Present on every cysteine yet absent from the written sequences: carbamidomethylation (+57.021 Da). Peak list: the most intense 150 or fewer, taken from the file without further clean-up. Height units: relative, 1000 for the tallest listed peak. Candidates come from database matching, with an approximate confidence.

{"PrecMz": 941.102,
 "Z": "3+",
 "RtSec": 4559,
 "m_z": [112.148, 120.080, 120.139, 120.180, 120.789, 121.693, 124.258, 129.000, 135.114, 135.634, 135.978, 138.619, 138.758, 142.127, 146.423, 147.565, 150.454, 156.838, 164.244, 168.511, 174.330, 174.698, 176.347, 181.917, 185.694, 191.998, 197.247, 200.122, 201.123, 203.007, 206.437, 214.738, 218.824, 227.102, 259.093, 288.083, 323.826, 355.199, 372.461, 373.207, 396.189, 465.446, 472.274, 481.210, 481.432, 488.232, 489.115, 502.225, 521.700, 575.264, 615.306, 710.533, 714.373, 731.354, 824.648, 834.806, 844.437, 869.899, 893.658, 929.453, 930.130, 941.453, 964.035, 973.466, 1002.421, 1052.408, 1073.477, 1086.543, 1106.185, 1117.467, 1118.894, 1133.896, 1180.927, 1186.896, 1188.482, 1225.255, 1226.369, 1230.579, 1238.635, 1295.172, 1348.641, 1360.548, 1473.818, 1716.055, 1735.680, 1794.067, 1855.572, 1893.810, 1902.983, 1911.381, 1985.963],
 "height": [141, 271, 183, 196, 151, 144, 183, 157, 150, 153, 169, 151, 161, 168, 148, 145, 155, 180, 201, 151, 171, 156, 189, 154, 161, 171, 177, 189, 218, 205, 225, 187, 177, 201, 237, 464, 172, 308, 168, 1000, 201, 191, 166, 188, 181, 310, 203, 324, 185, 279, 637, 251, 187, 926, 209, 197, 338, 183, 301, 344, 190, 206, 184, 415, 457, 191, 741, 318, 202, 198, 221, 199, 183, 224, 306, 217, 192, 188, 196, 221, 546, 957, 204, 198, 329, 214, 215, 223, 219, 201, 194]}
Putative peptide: SREEIEEEAN[+0.9840]GDIFDIEIGVSDPEK
Reliability: 99%
PTMs: deamidation on N10 | Chemical formula: C119H185N29O50 | Intensity explained: 38% | Protein match: Sorting nexin-2 (SNX2, O60749) | Location: 127-151 | Order taken from the database: S1-E4, G11-D12, F14-D15, G19-V20, P23-K25
Identified fragments: y3 (373.207), b12 (1360.548), y7 (731.354), b9 (1073.477), b5 (615.306), y12 (1348.641), internal N[+0.9840]GD (288.083), b8 (1002.421), y9 (973.466), y8 (844.437), b4 (502.225), y10 (1086.543), y4 (488.232), y3-H2O (355.199), b10 (1188.482), y5 (575.264), Imm-F (120.080)

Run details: Organism(s): Homo sapiens. enzyme=trypsin. These are HCD spectra.